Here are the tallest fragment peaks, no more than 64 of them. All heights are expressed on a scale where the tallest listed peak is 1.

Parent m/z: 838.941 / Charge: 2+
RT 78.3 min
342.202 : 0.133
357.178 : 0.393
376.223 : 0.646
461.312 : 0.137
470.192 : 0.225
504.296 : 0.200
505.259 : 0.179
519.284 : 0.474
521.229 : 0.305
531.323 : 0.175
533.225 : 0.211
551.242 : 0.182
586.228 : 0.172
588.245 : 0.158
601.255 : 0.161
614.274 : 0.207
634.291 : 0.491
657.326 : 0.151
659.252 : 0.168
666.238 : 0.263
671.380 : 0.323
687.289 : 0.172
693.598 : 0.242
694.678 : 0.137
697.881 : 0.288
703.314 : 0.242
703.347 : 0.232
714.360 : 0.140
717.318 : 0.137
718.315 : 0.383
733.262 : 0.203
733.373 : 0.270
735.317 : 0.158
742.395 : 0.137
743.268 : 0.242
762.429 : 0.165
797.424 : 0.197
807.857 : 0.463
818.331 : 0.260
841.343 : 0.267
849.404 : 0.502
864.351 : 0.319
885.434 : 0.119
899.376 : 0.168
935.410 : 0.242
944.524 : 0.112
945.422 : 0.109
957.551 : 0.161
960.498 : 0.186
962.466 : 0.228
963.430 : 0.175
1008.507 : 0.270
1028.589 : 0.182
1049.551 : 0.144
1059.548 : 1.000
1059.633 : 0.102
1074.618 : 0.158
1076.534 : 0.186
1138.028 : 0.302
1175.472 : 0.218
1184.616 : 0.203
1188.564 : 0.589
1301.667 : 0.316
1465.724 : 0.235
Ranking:
#1 VIYLEDDDIAAVVGGK (confidence 0.90)
Modifications: none; Molecular formula: C75H121N17O26; Share of listed intensity explained: 24%; Residues the ladder does not order: V1-Y3, A10-K16
Assignments:
376.223,b3
519.284,internal IYLE
733.373,b6
945.422,b8-18
963.430,b8
1059.548,y11
1076.534,b9
1188.564,y12
1301.667,y13

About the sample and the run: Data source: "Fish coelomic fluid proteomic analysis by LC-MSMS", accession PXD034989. The sample was digested using trypsin. Data acquired on timsTOF Pro.